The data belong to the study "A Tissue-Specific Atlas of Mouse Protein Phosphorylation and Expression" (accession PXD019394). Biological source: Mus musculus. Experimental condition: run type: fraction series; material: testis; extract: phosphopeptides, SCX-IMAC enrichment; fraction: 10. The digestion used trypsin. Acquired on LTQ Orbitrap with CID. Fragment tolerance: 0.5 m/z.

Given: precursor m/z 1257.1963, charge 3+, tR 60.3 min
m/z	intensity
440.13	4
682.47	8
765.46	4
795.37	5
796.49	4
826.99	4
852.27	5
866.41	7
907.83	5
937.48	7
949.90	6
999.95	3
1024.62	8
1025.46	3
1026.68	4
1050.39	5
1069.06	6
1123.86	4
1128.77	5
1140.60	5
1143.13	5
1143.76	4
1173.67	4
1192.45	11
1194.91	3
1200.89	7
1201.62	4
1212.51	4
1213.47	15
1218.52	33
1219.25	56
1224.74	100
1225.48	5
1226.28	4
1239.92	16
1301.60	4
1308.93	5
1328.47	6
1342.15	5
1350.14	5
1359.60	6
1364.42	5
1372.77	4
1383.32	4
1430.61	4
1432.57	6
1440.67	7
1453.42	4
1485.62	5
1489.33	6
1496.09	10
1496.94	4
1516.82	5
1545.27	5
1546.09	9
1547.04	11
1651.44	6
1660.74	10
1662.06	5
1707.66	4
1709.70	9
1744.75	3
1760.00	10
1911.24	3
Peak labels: y6 = 682.47, y7 = 795.37, y8 = 866.41, y9 = 937.48, y10 = 1024.62, y10 M+1 = 1025.46, y20++ = 1143.13, y21-NH3++ = 1192.45, b19++ = 1194.91, y31-H2O+++ or y31-NH3+++ = 1213.47, y31+++ = 1219.25, parent-H3PO4+++ = 1224.74, y24-H3PO4++ = 1383.32, b12 = 1485.62, y25++ = 1489.33, y28++ = 1660.74, y29++ = 1709.70, y30++ = 1760.00
Top hit: NHTPMVINS(+79.97)DT(+79.97)DEEEEEEEEEVSAALTLAHLK
P(correct): 75%
Other contenders: NHT(+79.97)PMVINS(+79.97)DTDEEEEEEEEEVSAALTLAHLK, probability 20%
The site of the modification is ambiguous.
Protein: Mediator of DNA damage checkpoint protein 1 (Mdc1, E9QK89)